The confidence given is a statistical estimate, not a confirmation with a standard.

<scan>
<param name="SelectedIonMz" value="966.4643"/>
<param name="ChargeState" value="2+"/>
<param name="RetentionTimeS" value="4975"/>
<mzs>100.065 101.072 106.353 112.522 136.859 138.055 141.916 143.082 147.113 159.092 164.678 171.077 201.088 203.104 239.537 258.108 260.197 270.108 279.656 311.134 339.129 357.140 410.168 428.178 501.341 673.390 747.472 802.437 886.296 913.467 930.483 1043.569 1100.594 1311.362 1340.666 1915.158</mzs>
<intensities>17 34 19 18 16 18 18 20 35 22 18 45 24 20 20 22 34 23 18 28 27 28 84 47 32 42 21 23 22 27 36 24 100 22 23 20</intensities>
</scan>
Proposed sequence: EGTSAEQEGLQEGDQILK - 90%
Modified residues: none | Calculated mass: 1930.9120 Da | Explained intensity: 53% | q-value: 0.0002 | From protein: Tight junction protein 2 (TJP2, Q9UDY2) | Protein positions: 540-557 | Taxon: Homo sapiens | Measured neutral mass: 1930.914 Da | Residues the ladder does not order: E1-E8, G13-D14, Q15-I16
Matched peaks: 101.07: Q immonium | 147.11: y1 | 201.09: internal AE | 258.11: internal EQ | 260.20: y2 | 270.11: b3-H2O | 357.14: b4-H2O | 428.18: b5-H2O | 501.34: y4 | 673.39: y6 | 802.44: y7 | 913.47: y8-NH3 | 930.48: y8 | 1043.57: y9 | 1100.59: y10 | 1340.67: y12-NH3

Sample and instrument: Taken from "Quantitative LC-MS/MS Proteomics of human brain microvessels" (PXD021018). The sample was taken from Homo sapiens. Conditions of this sample: material: brain microvessels; extract: tryptic peptides (FASP). The proteins underwent trypsin digestion. Mass spectrometer Q Exactive HF, fragmentation HCD.